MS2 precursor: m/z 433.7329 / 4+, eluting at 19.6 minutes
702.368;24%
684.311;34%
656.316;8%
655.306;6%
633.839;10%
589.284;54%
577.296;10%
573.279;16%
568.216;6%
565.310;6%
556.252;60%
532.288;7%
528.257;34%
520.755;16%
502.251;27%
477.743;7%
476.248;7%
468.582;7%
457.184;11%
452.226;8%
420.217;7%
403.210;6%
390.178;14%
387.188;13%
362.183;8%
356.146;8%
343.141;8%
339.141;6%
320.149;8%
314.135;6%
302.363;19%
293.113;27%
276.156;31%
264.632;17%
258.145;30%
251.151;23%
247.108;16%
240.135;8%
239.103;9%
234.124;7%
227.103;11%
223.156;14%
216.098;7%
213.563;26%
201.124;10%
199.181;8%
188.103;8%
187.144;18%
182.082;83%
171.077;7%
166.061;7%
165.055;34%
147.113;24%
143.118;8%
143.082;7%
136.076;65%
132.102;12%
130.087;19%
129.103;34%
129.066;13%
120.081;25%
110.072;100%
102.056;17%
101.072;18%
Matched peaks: 102.056: E immonium | 110.072: H immonium | 129.103: y1-H2O | 130.087: y1-NH3 | 147.113: y1 | 188.103: a2 | 216.098: b2 | 258.145: y2-H2O | 276.156: y2 | 314.135: int. SPE | 339.141: int. SNH | 356.146: int. PEE | 387.188: y3-H2O | 420.217: y7^2+ | 452.226: int. LSNH | 468.582: y12^3+ | 502.251: y4 | 520.755: y9^2+ | 577.296: y10^2+ | 589.284: y5 | 633.839: y11^2+ | 702.368: y6
Call: NTIHILSNHLSPEEK
Certainty: 0.50
Next best: NTIHILSNHISPEEK (confidence 0.50)
The sequence fits with Ile and with Leu.

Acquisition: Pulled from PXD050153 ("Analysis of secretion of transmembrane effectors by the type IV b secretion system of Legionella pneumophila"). Sample species: Legionella pneumophila. The sample was digested using trypsin. Precursors were fragmented using HCD; instrument: Q Exactive.